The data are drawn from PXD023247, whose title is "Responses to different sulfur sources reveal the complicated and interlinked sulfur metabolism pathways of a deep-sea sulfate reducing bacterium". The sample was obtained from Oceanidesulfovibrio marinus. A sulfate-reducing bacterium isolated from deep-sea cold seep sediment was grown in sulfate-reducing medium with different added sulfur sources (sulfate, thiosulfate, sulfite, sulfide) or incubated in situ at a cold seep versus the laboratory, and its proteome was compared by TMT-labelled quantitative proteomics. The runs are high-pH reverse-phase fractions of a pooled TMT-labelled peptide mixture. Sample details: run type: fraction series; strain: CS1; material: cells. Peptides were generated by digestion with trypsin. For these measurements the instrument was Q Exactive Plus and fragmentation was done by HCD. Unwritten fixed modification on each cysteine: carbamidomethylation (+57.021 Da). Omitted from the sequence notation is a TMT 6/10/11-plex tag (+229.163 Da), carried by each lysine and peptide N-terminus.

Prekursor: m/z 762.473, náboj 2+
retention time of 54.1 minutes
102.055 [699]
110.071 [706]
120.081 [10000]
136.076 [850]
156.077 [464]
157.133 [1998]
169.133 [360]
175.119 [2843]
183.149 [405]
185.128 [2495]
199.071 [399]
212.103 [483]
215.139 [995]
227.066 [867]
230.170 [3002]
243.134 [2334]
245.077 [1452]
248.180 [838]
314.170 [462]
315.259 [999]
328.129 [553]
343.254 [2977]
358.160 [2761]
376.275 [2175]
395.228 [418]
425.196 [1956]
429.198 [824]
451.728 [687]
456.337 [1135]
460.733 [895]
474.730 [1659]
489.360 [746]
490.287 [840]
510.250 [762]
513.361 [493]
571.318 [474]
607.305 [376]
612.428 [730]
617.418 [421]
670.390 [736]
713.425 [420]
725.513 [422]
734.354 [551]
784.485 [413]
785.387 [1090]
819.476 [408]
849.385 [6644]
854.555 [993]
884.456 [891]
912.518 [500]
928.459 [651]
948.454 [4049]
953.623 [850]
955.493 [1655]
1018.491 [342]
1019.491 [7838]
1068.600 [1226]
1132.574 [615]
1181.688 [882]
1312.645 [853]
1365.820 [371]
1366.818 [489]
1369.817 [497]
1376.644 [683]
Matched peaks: y1 at 175.119; y5 at 571.318; y6 at 670.390; y8 at 912.518; y10 at 1068.600; y11 at 1181.688; b1 at 343.254; b2 at 456.337; b3 at 513.361; b4 at 612.428; b5 at 725.513; b6 at 854.555; b7 at 953.623; a1 at 315.259; immonium E at 102.055; tag ion at 230.170
Call: LIGVIEVPLADR
Chance of being right: 99%
Lower-ranked matches: none close
Formula: C67[13C]4H123N16[15N]O19
Matched intensity: 22%
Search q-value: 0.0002
From protein: Cyclic nucleotide-binding protein (DQK91_15115, A0A6P1ZHI2)
Location: 362-373
Protein's organism: Oceanidesulfovibrio marinus
Precursor neutral mass: 1522.931 Da
Residues the ladder does not order: P8-D11